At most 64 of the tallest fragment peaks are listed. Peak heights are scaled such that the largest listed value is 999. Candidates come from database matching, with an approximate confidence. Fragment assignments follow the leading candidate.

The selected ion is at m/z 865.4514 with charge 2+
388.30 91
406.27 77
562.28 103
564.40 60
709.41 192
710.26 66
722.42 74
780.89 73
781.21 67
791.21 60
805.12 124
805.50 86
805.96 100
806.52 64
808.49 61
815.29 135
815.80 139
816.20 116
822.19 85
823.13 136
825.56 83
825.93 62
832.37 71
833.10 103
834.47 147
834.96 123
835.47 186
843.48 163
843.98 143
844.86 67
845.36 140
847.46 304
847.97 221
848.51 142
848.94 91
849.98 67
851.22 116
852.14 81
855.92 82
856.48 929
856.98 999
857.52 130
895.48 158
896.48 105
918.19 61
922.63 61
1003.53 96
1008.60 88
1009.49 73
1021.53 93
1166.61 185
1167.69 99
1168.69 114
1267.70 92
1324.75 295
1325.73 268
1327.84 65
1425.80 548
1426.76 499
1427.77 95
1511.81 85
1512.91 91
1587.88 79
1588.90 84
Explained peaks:
562.28	y5
709.41	y6 +F
808.49	y7 +V
895.48	y8 +S
1008.60	y9 +L
1166.61	y11 +GT
1267.70	y12 +T
1324.75	y13 +G
406.27	b1 +(+304.21)-T
564.40	b3 +GT
722.42	b5 +GT
835.47	b6 +L
922.63	b7 +S
1021.53	b8 +V
1168.69	b9 +F
1003.53	b8-H2O
856.48	parent-H2O++
710.26	y6 iso1
896.48	y8 iso1
1167.69	y11 iso1
1325.73	y13 iso1
Candidates, best first:
* (+304.21)-TGTGTLSVFGMQAR (confident)
Molecular formula: C67[13C]7H124N21[15N]O23S
Theoretical neutral mass: 1728.9136 Da
Mass error: -14.6 ppm
Intensity explained: 35%
Cleavages seen: 8 of 13
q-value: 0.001
Source protein: Thymidylate synthase (Tyms, P45352)
Position in protein: 45-58
Protein's organism: Rattus norvegicus
Neutral mass: 1728.888 Da

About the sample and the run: Material from Rattus norvegicus was analysed. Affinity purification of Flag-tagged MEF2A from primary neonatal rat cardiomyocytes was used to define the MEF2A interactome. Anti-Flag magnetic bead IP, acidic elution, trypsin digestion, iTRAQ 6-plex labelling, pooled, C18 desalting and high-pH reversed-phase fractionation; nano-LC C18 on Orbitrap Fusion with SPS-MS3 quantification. Proteins were subjected to digestion with trypsin. Acquired on Orbitrap Fusion with CID. Expect fragment mass errors of up to 0.5 m/z.